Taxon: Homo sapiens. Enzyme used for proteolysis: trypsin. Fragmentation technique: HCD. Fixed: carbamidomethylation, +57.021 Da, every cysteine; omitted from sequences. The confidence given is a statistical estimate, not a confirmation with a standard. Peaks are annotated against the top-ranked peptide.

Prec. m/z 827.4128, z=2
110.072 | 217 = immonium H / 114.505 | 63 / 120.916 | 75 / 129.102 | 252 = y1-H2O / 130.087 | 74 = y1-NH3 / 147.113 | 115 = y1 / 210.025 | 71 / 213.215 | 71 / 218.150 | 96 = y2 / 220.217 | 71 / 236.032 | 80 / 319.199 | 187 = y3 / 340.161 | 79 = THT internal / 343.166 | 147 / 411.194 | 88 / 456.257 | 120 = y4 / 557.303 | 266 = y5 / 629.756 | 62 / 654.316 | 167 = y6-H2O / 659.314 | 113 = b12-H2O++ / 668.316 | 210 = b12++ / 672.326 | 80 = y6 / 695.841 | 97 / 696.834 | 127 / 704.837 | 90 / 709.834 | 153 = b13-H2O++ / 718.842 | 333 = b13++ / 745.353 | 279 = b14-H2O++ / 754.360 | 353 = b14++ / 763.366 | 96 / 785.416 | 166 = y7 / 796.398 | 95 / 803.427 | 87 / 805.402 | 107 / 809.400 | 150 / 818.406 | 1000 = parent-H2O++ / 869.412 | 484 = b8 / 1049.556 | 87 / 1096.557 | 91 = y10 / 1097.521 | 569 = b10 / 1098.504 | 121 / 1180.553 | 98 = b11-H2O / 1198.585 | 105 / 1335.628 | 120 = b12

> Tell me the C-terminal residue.
It is lysine (K).

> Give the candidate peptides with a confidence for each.
GERQSPVDIDTHTAK [0.99]

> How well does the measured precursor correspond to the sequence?
We calculate m/z 827.4132, so the error is -0.5 ppm.

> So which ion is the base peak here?
The m/z 818.406 peak is parent-H2O++, meaning the whole peptide after loss of water.